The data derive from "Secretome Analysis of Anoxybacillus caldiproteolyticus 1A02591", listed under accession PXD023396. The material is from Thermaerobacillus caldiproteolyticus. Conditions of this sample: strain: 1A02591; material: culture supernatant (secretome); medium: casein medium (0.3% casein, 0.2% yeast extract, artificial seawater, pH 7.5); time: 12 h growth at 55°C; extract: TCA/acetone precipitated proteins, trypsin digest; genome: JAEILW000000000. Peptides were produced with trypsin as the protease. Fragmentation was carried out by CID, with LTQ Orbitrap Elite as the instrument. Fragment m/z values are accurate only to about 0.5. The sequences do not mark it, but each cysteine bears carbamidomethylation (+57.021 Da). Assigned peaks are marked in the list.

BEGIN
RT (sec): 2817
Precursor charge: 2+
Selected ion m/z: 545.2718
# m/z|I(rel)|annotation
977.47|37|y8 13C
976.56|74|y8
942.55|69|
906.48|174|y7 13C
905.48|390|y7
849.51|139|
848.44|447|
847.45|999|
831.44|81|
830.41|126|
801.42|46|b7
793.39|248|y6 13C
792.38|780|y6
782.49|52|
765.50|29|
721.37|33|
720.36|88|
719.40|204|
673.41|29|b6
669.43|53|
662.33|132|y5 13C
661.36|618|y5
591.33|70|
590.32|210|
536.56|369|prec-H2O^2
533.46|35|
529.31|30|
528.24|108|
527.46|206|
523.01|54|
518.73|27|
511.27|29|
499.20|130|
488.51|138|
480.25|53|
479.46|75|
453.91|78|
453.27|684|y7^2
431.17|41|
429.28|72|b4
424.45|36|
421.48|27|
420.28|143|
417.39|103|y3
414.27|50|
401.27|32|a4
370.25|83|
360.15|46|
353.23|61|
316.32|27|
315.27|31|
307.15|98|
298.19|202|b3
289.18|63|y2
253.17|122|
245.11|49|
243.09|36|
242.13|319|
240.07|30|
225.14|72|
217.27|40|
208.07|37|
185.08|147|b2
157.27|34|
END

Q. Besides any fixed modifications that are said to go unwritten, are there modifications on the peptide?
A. No.

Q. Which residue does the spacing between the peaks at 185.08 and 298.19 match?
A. Measured gap 113.11 versus residue mass 113.08: a match to leucine or isoleucine (L/I).

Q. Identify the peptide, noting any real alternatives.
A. {"IAIMDEQNR": "secure, 99%"}

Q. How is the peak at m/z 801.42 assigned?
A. m/z 801.42 = b7; the first 7 residues (IAIMDEQ), charge 1+.

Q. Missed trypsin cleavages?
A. No missed cleavages.

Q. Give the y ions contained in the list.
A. y2, y3, y5, y6, y7 and y8.